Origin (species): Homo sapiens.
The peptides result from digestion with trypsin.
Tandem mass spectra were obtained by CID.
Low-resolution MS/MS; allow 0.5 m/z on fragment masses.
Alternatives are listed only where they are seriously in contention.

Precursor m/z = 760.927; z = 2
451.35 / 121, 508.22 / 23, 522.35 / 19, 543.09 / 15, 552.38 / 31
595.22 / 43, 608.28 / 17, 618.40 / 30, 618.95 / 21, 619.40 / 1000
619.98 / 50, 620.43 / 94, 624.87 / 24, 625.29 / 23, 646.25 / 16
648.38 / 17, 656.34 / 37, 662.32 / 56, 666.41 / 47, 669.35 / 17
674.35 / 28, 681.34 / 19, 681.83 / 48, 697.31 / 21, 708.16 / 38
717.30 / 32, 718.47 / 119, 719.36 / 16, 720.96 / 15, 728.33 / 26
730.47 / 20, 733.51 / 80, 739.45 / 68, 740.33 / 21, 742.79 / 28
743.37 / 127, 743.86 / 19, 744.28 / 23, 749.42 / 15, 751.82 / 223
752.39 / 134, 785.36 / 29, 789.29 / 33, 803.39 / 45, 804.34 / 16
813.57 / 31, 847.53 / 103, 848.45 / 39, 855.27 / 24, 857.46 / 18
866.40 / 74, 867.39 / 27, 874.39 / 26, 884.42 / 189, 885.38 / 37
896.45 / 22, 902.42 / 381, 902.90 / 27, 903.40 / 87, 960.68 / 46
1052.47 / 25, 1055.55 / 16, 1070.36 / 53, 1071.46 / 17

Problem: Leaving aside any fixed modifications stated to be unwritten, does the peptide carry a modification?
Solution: Yes, a TMTpro tag on K12.

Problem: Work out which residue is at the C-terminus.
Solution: That is lysine (K).

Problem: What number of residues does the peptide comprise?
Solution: Its length is 12 residues.

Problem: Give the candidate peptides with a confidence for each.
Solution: LGSSSEIEVPAK[TMTpro] (high, 99%)

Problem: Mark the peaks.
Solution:
| m/z | ion |
|---|---|
| 619.40 | y(3) |
| 902.42 | b(9) |
| 751.82 | p-H2O 2+ |
| 884.42 | b(9)-H2O |
| 451.35 | y(1) |
| 718.47 | y(4) |
| 847.53 | y(5) |
| 960.68 | y(6) |
| 803.39 | b(8) |
| 848.45 | y(5) M+1 |
| 885.38 | b(9)-H2O M+1 |
| 656.34 | b(7)-H2O |
| 785.36 | b(8)-H2O |
| 674.35 | b(7) |
| 1052.47 | b(11)-H2O |
| 522.35 | y(2) |
| 804.34 | b(8) M+1 |
| 719.36 | y(4) M+1 |